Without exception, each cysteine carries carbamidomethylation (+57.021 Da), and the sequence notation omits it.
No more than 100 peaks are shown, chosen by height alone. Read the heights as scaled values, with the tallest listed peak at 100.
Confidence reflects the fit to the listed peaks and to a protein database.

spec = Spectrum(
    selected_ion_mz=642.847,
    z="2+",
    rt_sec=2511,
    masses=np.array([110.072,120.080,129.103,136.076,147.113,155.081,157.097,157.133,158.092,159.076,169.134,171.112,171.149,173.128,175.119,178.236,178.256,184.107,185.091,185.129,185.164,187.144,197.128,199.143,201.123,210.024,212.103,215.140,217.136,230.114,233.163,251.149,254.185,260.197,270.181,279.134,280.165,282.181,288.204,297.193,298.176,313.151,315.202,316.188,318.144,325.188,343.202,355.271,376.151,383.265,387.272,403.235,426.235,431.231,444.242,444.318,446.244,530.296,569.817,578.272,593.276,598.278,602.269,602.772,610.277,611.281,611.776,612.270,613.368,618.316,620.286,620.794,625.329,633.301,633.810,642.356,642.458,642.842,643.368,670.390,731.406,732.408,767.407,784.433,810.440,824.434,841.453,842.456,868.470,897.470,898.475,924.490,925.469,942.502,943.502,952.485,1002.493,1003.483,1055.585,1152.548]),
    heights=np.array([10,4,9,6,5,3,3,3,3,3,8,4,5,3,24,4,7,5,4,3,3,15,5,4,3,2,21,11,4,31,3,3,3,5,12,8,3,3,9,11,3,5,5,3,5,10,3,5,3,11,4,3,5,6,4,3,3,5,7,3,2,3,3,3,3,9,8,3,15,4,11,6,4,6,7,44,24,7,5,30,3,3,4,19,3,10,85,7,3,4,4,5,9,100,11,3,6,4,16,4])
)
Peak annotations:
| m/z | ion |
|---|---|
| 155.081 | internal GP |
| 158.092 | y1-NH3 |
| 159.076 | internal TG |
| 175.119 | y1 |
| 187.144 | internal TL-CO |
| 197.128 | internal TL-H2O |
| 212.103 | b3-H2O |
| 215.140 | internal TL |
| 230.114 | b3 |
| 288.204 | y2 |
| 298.176 | internal TLT-H2O |
| 315.202 | a4 |
| 316.188 | internal TLT |
| 325.188 | b4-H2O |
| 343.202 | b4 |
| 387.272 | y3 |
| 426.235 | b5-H2O |
| 444.242 | b5 |
| 569.817 | y11-H2O²⁺ |
| 598.278 | b7-NH3 |
| 613.368 | y5 |
| 670.390 | y6 |
| 767.407 | y7-NH3 |
| 784.433 | y7 |
| 824.434 | y8-NH3 |
| 841.453 | y8 |
| 842.456 | y8 M+1 |
| 924.490 | y9-H2O |
| 925.469 | y9-NH3 |
| 942.502 | y9 |
| 943.502 | y9 M+1 |
| 1055.585 | y10 |
Peptide call: GATLTGNGPEVLR
Posterior probability: 0.99
Alternatives: none close
Elemental formula: C54H93N17O19 | Cleavages seen: 9 of 12 | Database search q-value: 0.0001

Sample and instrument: Sample origin: Moorella thermoacetica ATCC 39073. Sample details: strain: ATCC 39073. The proteins had been digested by trypsin. Data were collected with HCD fragmentation on Orbitrap Fusion Lumos.